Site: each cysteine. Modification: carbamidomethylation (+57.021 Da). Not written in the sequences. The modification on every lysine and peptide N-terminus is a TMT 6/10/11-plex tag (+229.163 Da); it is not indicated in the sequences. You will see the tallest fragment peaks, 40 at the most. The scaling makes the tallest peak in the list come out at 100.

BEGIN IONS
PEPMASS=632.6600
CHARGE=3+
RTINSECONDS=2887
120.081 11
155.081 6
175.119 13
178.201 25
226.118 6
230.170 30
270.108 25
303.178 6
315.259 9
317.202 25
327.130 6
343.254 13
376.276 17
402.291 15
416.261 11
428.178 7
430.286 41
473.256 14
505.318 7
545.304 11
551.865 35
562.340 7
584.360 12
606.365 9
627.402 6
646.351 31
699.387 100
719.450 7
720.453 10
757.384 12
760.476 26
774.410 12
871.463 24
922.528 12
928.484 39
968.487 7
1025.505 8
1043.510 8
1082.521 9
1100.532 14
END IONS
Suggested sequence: SLPGDPGDGPQTELQR (very high, 99%)
Formula: C77[13C]4H131N22[15N]O29
Theoretical neutral mass: 1894.9588 Da
Precursor mass error: -0.3 ppm
Explained intensity: 69%
Cleavages seen: 14 of 15
Source protein: Ataxin-7-like protein 3B (Atxn7l3b, Q3UD01)
Location: 76-91
Protein's organism: Mus musculus
Measured neutral mass: 1894.958 Da
Cleavage: one end was not made by the enzyme
Order not fixed by the main ion series: P3-G4
Fragment annotation: y1 at 175.119, y2 at 303.178, y3 at 416.261, y4 at 545.304, y5 at 646.351, y6 at 774.410, y7 at 871.463, y8 at 928.484, y9 at 1043.510, y10 at 1100.532, b1 at 317.202, b2 at 430.286, b4 at 584.360, b5 at 699.387, b8 at 968.487, b9 at 1025.505, y6-NH3 at 757.384, y10-H2O at 1082.521, a2 at 402.291, int PG at 155.081, int PQ at 226.118, int PGD at 270.108, int GDPG at 327.130, whole tag at 230.170

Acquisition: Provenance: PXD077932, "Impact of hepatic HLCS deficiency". The sample derives from Mus musculus. Protease: trypsin. Instrument and fragmentation method: Orbitrap Fusion Lumos, HCD.